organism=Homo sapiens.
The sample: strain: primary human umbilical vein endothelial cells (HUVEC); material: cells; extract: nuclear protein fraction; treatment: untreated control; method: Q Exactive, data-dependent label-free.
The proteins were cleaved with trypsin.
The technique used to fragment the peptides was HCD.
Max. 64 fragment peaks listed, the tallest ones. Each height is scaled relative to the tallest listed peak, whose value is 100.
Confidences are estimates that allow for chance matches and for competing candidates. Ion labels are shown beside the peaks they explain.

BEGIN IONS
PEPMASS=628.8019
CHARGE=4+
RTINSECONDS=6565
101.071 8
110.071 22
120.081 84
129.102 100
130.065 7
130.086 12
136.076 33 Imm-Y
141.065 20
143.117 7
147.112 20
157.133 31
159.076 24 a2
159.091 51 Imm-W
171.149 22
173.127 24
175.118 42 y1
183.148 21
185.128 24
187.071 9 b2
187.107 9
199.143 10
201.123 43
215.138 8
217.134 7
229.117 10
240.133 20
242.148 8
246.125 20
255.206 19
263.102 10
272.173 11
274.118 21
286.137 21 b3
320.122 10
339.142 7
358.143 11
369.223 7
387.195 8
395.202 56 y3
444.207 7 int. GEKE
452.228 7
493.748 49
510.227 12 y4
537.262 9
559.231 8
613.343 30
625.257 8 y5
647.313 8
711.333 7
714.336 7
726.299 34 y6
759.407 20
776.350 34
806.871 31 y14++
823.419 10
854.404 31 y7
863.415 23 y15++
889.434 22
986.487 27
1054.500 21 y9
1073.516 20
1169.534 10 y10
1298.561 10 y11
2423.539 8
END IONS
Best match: ADVVESWIGEKEN(deam)SLKTDDYGR
Match confidence: 99%
Mods: deamidation on N13 | Elemental formula: C108H166N28O41 | Protein: Spectrin alpha chain, non-erythrocytic 1 (SPTAN1, Q13813) | Location: 1985-2006 | Organism: Homo sapiens | Observed mass: 2511.178 Da | Residues the ladder does not order: A1-D2, V4-W7, G9-K11, S14-L15, Y20-G21